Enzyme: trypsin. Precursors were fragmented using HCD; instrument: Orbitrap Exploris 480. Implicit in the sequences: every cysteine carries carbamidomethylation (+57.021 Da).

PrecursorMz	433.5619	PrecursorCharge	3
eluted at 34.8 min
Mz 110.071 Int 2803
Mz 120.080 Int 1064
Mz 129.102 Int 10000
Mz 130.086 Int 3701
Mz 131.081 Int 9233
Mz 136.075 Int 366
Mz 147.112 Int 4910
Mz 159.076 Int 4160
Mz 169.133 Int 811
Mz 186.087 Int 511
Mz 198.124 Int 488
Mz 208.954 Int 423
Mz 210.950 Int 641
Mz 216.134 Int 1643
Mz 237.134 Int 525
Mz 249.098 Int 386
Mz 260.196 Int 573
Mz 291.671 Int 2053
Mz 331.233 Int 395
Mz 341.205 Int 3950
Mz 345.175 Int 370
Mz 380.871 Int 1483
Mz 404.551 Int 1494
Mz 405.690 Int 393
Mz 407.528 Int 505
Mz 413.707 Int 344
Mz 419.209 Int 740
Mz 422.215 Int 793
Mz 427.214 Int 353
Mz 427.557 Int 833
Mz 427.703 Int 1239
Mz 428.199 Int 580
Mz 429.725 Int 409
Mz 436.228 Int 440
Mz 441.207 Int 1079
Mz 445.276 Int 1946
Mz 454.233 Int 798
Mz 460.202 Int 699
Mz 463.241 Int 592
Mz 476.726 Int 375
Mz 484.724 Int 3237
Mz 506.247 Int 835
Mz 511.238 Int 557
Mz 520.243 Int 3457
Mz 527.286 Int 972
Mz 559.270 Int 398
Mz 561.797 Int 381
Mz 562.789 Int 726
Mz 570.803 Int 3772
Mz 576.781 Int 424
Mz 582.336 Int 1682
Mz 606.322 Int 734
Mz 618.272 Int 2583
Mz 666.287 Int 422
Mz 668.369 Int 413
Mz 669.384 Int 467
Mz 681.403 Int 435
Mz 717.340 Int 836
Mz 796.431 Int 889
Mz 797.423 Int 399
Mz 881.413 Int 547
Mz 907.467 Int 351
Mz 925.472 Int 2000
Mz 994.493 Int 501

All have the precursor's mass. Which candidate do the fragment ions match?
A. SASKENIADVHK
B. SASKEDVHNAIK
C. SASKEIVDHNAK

The peptide is SASKEDVHNAIK (B).

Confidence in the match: high, 99%
Annotation: imm(H) (110.071), y1-H2O (129.102), y1-NH3 (130.086), a2 (131.081), y1 (147.112), b2 (159.076), int NA (186.087), int SK-H2O (198.124), int SK (216.134), int VH (237.134), y2 (260.196), y5^2+ (291.671), y3 (331.233), y6^2+ (341.205), int SKE (345.175), y10^3+ (380.871), y11^3+ (404.551), int VHNA (422.215), precursor-H2O^3+ (427.557), b8^2+ (427.703), int HNAI (436.228), y4 (445.276), y8-H2O^2+ (454.233), int SKED (460.202), y8^2+ (463.241), b9^2+ (484.724), b10-H2O^2+ (511.238), b10^2+ (520.243), y9^2+ (527.286), y10-H2O^2+ (561.797), y10^2+ (570.803), b11^2+ (576.781), y5 (582.336), y11^2+ (606.322), b6 (618.272), y6 (681.403), b7 (717.340), y7 (796.431), y8-H2O (907.467), y8 (925.472)